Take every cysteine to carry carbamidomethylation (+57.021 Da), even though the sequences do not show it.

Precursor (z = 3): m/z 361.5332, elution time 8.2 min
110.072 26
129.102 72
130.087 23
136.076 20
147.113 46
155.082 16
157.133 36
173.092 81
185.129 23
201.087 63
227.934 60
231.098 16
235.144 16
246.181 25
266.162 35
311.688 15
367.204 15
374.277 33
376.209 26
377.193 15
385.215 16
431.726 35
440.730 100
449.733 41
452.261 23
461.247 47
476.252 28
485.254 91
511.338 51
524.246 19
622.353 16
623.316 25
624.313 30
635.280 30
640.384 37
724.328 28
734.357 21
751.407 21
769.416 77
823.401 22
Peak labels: 147.113 y(1), 246.181 y(2), 374.277 y(3), 511.338 y(4), 640.384 y(5), 769.416 y(6), 385.215 y(6)++, 449.733 y(7)++, 485.254 y(8)++, 185.129 b(2), 129.102 y(1)-H2O, 130.087 y(1)-NH3, 311.688 y(5)-H2O++, 751.407 y(6)-H2O, 376.209 y(6)-H2O++, 440.730 y(7)-H2O++, 476.252 y(8)-H2O++, 157.133 a(2), 173.092 internal-AE-CO, 201.087 internal-AE, 266.162 internal-HK, 524.246 internal-EEHK, 110.072 Imm-H
Ranked matches:
  LAEEEHKVK (prob. 99%)
Cleavages seen: 8 of 8
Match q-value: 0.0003
Source protein: Peptidyl-prolyl cis-trans isomerase FKBP4 (Fkbp4, P30416)
Location: 418-426
Order not shown by the fragments: none

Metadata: Species in the dataset: Mus musculus and Heterocephalus glaber. Conditions of this sample: extract: in-gel tryptic digest. Enzyme: trypsin. MS2 spectra: HCD, acquired on Orbitrap Exploris 480.